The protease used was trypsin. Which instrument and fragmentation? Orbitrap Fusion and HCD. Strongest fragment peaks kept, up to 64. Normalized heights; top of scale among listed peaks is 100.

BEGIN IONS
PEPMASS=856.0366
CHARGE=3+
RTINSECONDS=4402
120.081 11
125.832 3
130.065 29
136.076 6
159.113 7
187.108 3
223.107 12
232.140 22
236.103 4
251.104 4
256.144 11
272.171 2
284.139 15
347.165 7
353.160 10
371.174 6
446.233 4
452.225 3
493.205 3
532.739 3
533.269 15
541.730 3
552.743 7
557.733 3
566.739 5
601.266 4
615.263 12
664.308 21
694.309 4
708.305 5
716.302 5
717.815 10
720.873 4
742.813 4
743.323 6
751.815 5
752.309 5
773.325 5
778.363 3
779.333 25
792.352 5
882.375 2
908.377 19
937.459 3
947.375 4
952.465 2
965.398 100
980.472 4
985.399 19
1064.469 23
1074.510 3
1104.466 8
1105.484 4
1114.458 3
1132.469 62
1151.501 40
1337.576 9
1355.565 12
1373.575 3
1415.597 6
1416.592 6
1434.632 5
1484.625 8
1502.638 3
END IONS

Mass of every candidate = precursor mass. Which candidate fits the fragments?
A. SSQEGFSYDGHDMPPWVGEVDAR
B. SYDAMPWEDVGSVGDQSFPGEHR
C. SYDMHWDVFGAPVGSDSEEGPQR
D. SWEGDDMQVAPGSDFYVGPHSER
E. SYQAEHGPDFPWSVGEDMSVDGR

E, sequence SYQAEHGPDFPWSVGEDMSVDGR. Number of matched b and y ions: 1 for A, 1 for B, 2 for C, 0 for D and 26 for E.

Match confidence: high, 99%
Interpreted peaks:
- 120.081: immonium F
- 136.076: immonium Y
- 159.113: internal SV-CO
- 187.108: internal SV
- 223.107: a2
- 232.140: y2
- 251.104: b2
- 256.144: internal PW-CO
- 284.139: internal PW
- 347.165: y3
- 353.160: internal PWS-H2O
- 371.174: internal PWS
- 446.233: y4
- 493.205: b9++
- 532.739: y10++
- 533.269: y5
- 557.733: b10-H2O++
- 566.739: b10++
- 615.263: b11++
- 664.308: y6
- 708.305: b12++
- 716.302: b6
- 717.815: y13++
- 742.813: b13-H2O++
- 751.815: b13++
- 773.325: b7
- 779.333: y7
- 792.352: b14-H2O++
- 908.377: y8
- 965.398: y9
- 985.399: b9
- 1064.469: y10
- 1114.458: b10-H2O
- 1132.469: b10
- 1151.501: y11
- 1337.576: y12
- 1415.597: b12
- 1416.592: b12 13C
- 1434.632: y13
- 1484.625: b13-H2O
- 1502.638: b13